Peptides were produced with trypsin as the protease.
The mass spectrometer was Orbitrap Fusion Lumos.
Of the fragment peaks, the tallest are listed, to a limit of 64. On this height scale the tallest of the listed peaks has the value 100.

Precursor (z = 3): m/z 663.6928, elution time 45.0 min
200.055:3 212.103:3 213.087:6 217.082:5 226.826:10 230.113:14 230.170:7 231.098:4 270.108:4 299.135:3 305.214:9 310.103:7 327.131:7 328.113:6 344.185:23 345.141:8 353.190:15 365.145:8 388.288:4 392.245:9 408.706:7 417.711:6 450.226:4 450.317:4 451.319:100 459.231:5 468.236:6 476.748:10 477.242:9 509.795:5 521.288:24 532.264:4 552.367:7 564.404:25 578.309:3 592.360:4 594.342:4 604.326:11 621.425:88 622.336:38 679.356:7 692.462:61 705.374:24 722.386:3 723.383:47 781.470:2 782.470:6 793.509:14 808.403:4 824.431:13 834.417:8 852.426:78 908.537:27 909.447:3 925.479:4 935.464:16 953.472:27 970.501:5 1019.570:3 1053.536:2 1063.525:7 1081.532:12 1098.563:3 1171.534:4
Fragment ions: 451.319 = y1 | 621.425 = y3 | 852.426 = b5 | 692.462 = y4 | 723.383 = b4 | 622.336 = b3 | 908.537 = y6 | 953.472 = b6 | 564.404 = y2 | 521.288 = b2 | 705.374 = b4-H2O | 935.464 = b6-H2O | 793.509 = y5 | 230.113 = internal-TQ | 824.431 = a5 | 1081.532 = b7 | 604.326 = b3-H2O | 305.214 = tag ion | 392.245 = b1 | 834.417 = b5-H2O | 345.141 = internal-TQN(deam) | 327.131 = internal-TQN(deam)-H2O | 1063.525 = b7-H2O | 213.087 = internal-ET-H2O | 509.795 = y7-H2O++ | 217.082 = internal-N(deam)T | 231.098 = internal-ET | 925.479 = a6 | 594.342 = a3 | 1019.570 = y7-NH3 | 212.103 = internal-TQ-H2O | 1053.536 = a7
Candidate: (tmtpro)-SETTETQN(deam)TAGLK(tmtpro) [secure]
Modifications: a TMTpro tag on the N-terminus, deamidation on N8 and a TMTpro tag on K13; Formula: C71[13C]14H143N17[15N]4O32; Monoisotopic mass: 1988.0559 Da; Backbone bonds with an ion: 12 of 12; Stretches of unproven order: none